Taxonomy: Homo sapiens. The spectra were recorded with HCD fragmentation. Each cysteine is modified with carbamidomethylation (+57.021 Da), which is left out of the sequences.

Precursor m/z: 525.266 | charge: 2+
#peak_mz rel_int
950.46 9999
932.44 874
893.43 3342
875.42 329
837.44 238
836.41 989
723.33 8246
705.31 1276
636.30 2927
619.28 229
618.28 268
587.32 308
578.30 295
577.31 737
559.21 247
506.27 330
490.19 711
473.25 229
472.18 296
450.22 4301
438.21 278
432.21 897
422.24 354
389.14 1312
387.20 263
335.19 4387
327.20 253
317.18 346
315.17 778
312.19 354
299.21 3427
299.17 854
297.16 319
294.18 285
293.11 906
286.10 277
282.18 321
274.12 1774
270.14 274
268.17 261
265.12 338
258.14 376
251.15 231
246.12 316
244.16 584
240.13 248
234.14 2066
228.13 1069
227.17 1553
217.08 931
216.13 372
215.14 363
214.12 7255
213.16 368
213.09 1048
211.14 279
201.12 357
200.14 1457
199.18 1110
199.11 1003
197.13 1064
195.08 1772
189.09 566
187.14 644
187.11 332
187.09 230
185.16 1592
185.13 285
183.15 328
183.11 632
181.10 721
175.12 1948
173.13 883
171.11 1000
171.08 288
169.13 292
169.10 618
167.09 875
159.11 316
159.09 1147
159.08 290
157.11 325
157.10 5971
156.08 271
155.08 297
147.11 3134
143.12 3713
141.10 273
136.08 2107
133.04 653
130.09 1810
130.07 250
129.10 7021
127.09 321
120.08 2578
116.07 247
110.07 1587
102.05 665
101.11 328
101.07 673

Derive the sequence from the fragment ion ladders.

Precursor m/z = 525.266, charge = 2+, neutral mass = 1048.517 Da.

Series: y; read from: C-terminus; start: water plus a proton (19.018):
y1 147.11: +128.09 = K
y2 234.14: +87.03 = S
y3 335.19: +101.05 = T
y4 450.22: +115.03 = D
y5 636.30: +186.08 = W
y6 723.33: +87.03 = S
y7 836.41: +113.08 = L/I
y8 893.43: +57.02 = G
y9 950.46: +57.03 = G
Difference between MH+ and the last y ion: 99.06 = V

Reading from the N-terminal end, the b series starts at a proton (1.007):
b? 157.10: +156.09 = possibly R, or G + V
b? 214.12: +57.02 = G
b? 327.20: +113.08 = L/I

Record: peptide VGGLSWDTSK, matched; mass 1048.519 Da, calculated. The ladders do not distinguish L from I.

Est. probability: 0.99
Matched peaks: 101.11 imm K, 129.10 a2, 130.09 y1-NH3, 143.12 int(GL-CO), 147.11 y1, 157.10 b2, 159.09 imm W, 171.08 int(TS-H2O), 171.11 int(GL), 173.13 int(LS-CO), 183.11 int(LS-H2O), 189.09 int(TS), 201.12 int(LS), 214.12 b3, 216.13 y2-H2O, 217.08 int(DT), 228.13 int(GGL), 234.14 y2, 240.13 int(GLS-H2O), 246.12 int(SW-CO), 258.14 int(GLS), 274.12 int(SW), 299.21 a4, 315.17 int(GGLS), 317.18 y3-H2O, 327.20 b4, 335.19 y3, 389.14 int(SWD), 432.21 y4-H2O, 438.21 y8-H2O 2+, 450.22 y4, 490.19 int(SWDT), 618.28 y5-H2O, 636.30 y5, 705.31 y6-H2O, 723.33 y6, 836.41 y7, 875.42 y8-H2O, 893.43 y8, 932.44 y9-H2O, 950.46 y9